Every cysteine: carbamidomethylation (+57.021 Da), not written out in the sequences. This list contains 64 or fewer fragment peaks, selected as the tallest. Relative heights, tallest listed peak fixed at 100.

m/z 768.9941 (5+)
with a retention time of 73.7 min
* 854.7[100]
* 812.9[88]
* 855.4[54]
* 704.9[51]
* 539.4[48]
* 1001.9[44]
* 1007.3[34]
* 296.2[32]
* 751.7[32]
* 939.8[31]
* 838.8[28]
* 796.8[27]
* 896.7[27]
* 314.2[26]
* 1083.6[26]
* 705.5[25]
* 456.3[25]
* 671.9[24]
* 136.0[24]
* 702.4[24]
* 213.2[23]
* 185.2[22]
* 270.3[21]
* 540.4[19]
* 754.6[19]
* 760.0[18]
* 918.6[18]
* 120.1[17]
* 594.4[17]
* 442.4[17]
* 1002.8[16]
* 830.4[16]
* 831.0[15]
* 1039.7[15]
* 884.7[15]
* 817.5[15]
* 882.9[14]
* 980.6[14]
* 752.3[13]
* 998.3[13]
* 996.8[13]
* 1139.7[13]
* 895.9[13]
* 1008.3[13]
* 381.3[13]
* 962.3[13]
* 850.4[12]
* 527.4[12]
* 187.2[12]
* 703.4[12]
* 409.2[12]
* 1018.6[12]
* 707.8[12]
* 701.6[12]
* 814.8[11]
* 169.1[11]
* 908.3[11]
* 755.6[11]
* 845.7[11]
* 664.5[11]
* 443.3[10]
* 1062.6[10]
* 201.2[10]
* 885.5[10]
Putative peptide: VLTLPAPFPSHM[Oxidation]IAVTHPTGETLGSGSELGYHAPPSR (fairly confident, 90%)
Error: +0.9 ppm | Explained intensity: 24% | Bonds covered: 8 of 36
Explained peaks: 120.1 is immonium F | 136.0 is immonium Y | 185.2 is a2 | 213.2 is b2 | 296.2 is b3-H2O | 314.2 is b3 | 409.2 is b4-H2O | 456.3 is y4 | 527.4 is y5 | 664.5 is y6 | 671.9 is y20 3+ | 908.3 is y18 2+ | 918.6 is b9-H2O | 1001.9 is y29 3+ | 1007.3 is y20 2+

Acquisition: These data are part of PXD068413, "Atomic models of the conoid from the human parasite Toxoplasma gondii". Sample species: Toxoplasma gondii. The sample was digested using trypsin. Mass spectrometer used: Orbitrap Eclipse. Fragment tolerance: 0.5 m/z.